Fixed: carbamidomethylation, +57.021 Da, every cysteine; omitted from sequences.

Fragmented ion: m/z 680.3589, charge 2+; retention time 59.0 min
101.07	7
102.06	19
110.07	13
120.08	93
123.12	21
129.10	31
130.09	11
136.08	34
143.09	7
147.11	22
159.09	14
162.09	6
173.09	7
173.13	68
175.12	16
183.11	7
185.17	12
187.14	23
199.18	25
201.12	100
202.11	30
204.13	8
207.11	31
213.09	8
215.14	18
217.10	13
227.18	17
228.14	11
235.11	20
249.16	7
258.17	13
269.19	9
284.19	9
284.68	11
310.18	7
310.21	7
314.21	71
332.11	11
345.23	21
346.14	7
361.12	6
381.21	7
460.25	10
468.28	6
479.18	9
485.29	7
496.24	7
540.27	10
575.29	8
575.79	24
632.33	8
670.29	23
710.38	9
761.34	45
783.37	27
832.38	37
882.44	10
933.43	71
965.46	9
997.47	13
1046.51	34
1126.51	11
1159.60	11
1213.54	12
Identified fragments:
  175.12 y_1 +R
  345.23 y_3 +LG
  460.25 y_4 +D
  761.34 y_7 +GED
  832.38 y_8 +A
  933.43 y_9 +T
  1046.51 y_10 +I
  1159.60 y_11 +I
  201.12 b_2 +SI
  314.21 b_3 +I
  183.11 b_2-H2O
  173.13 a_2
  173.09 internal-TA
  187.14 internal-IT-CO
  199.18 internal-II-CO
  215.14 internal-IT
  227.18 internal-II
  102.06 imm(E)
Leading candidate: SIIITAGEDDLGR
Reliability: 0.99
Other candidates: -
Elemental formula: C57H98N16O22
Calculated mass: 1358.7042 Da
Taxon: Ectocarpus siliculosus

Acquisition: Source organism: Ectocarpus siliculosus. Sample details: strain: Ec32; material: histones from isolated nuclei; extract: acid-extracted histones, SDS-PAGE gel band, protease digest. Digestion was done with trypsin. Run on Q Exactive HF-X, fragmented with HCD.